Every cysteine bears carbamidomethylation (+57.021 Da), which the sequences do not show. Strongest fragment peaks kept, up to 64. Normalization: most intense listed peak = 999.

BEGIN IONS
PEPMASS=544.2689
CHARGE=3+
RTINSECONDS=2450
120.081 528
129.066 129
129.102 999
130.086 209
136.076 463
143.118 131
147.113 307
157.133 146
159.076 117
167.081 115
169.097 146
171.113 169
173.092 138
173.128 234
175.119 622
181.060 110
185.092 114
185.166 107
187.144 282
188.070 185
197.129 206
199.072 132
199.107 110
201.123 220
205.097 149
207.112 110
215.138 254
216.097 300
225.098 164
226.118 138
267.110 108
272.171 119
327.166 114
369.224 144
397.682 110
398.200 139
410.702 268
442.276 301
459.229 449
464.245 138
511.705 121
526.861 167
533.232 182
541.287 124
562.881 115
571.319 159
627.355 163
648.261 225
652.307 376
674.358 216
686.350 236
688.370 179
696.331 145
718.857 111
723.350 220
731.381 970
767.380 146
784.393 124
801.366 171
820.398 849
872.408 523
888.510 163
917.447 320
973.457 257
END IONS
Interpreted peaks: y1 +R (175.119) | y4 +TST (464.245) | y6 +GM (652.307) | y7 +A (723.350) | y8 +P (820.398) | y8(2+) (410.702) | y9 +P (917.447) | y9(2+) (459.229) | b2 +NT (216.097) | b2-NH3 (199.072) | b8-H2O (696.331) | int. PAG (226.118) | int. PTGA (327.166) | int. PTGAA (398.200)
Sequences that fit:
* NTTPTGAAPPAGMTSTR (prob. 0.90)
Modifications: none
Elemental formula: C66H111N21O25S
Bond coverage: 7 of 16
Order taken from the database: N1-T2, T3-A8, G12-M13, T14-T16

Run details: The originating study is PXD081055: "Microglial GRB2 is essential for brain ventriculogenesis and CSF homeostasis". The origin of the sample is Mus musculus. Cleaved with trypsin. The fragmentation method was HCD, and the measurements were made on Q Exactive Plus.